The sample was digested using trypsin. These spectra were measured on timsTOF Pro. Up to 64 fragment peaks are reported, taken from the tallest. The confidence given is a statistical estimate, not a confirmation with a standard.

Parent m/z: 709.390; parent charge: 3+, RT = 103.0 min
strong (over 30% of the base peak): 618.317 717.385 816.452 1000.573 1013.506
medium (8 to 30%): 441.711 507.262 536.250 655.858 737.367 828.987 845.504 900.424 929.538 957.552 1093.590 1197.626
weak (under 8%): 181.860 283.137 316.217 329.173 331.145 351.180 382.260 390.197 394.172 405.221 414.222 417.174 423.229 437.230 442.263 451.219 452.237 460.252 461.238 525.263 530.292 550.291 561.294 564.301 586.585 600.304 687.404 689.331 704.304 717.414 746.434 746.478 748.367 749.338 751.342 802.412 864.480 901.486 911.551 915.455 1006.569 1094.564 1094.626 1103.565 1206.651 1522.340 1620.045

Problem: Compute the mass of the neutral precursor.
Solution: By the relation M = (m/z − 1.00728) × 3, M is 2125.148 Da.

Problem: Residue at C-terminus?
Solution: The residue is arginine (R).

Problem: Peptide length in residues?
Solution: Residue count: 20.

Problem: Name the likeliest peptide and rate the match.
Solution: QPVPMPSYLIAIVVGAVESR (99%)

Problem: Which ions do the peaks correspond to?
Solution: 461.238 = int(PSYL); 536.250 = b5-NH3; 561.294 = y5; 600.304 = y6-H2O; 618.317 = y6; 689.331 = int(PMPSYL); 717.385 = y7; 737.367 = b7; 816.452 = y8; 900.424 = b8; 901.486 = y17^2; 929.538 = y9; 1000.573 = y10; 1013.506 = b9; 1197.626 = b11

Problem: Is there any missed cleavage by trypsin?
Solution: Zero missed sites.